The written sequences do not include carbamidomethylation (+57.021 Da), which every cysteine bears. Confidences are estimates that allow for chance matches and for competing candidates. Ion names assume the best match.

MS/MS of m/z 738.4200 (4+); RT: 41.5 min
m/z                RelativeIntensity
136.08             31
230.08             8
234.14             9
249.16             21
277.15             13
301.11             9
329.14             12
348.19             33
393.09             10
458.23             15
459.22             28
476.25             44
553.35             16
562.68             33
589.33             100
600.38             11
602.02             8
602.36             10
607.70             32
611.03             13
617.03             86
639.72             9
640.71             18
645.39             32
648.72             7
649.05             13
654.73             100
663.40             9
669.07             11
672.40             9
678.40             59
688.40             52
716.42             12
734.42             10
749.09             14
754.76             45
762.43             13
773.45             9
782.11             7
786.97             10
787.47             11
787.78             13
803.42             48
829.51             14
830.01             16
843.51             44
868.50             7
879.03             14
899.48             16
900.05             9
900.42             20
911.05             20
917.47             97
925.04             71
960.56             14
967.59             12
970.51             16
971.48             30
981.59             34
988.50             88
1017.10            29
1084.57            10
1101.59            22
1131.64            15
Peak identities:
234.14: y2
348.19: y3
476.25: y4
589.33: y5
688.40: y6
803.42: y7
917.47: y8
988.50: y9
1101.59: y10
786.97: b13++
843.51: b14++
562.68: b14+++
925.04: b15++
617.03: b15+++
981.59: b16++
654.73: b16+++
1017.10: b17++
678.40: b17+++
716.42: b18+++
1131.64: b19++
754.76: b19+++
787.78: b20+++
458.23: y4-H2O
459.22: y4-NH3
971.48: y9-NH3
1084.57: y10-NH3
230.08: internal ND
249.16: internal LY-CO
277.15: internal LY
301.11: internal AND
329.14: internal NDV
136.08: imm. Y
787.47: b13++ 13C
Shortlist:
1) ELRKAKSNRKLTFLYLANDVIQNSK at M+1 | highly likely, 90%
PTMs: none
Chemical formula: C131H221N39O38
Calculated monoisotopic mass: 2948.6560 Da
Intensity explained: 75%
Bonds covered: 11 of 24
Protein: Regulation of nuclear pre-mRNA domain-containing protein 1B (RPRD1B, Q9NQG5)
Residues whose order the peaks leave open: E1-F13, S24-K25

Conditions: Taxon: Homo sapiens. Digested with trypsin. Fragmentation used: HCD.